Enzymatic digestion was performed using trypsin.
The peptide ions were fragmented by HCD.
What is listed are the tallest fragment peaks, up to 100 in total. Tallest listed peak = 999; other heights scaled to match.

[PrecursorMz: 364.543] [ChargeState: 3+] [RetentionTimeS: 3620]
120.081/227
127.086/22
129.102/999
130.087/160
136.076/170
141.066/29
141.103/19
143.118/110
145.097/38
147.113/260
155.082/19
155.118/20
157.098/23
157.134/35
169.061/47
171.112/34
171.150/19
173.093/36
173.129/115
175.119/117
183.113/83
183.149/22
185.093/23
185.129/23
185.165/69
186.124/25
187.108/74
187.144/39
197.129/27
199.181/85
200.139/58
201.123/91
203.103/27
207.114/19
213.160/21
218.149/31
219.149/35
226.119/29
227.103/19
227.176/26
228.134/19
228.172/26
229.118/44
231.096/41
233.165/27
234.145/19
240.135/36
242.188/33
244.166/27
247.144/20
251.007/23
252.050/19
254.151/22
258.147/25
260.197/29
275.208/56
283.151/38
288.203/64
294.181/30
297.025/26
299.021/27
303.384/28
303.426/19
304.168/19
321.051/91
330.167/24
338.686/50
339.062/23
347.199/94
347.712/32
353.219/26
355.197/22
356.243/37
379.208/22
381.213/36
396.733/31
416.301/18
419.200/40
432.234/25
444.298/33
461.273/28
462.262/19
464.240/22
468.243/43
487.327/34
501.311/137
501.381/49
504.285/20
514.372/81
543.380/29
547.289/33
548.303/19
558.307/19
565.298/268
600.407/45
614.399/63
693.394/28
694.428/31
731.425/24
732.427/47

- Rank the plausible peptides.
  EGLVKPSSFK
Estimated confidence: 0.99

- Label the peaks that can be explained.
  m/z 147.113: y1+
m/z 294.181: y2+
m/z 381.213: y3+
m/z 468.243: y4+
m/z 565.298: y5+
m/z 283.151: y5++
m/z 693.394: y6+
m/z 347.199: y6++
m/z 396.733: y7++
m/z 129.102: y1-H2O+
m/z 130.087: y1-NH3+
m/z 547.289: y5-H2O+
m/z 338.686: y6-NH3++
m/z 169.061: b2-H2O+
m/z 120.081: imm(F)

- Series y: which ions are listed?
  y1, y2, y3, y4, y5, y6 and y7.